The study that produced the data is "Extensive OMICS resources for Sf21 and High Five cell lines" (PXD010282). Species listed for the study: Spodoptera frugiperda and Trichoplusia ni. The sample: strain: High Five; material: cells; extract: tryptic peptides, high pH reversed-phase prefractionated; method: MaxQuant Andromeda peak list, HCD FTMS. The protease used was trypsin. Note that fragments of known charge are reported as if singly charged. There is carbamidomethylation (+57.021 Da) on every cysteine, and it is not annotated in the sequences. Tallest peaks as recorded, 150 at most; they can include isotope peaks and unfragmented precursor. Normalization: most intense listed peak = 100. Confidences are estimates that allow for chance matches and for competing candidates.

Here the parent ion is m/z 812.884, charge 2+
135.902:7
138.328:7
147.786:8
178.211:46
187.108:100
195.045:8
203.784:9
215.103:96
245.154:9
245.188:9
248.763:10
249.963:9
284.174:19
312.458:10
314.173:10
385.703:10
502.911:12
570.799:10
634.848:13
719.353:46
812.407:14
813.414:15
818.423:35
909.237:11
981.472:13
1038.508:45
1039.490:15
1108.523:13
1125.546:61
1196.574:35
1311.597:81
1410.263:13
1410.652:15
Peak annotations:
a2: 187.108
b2: 215.103
y12: 1311.597
y10: 1125.546
y6: 719.353
y9: 1038.508
y7: 818.423
y11: 1196.574
y2: 284.174
y13: 1410.652
y8: 981.472
y10-NH3: 1108.523
b3: 314.173
Rank 1: DVVDASGYVSGYQHK
Confidence in the match: 99%
PTMs: none
Formula: C71H105N19O25
Calculated monoisotopic mass: 1623.7529 Da
Intensity explained: 70%
Cleavages seen: 9 of 14
Neutral mass: 1623.753 Da
Residues the ladder does not order: D1-V2, S10-Q13, H14-K15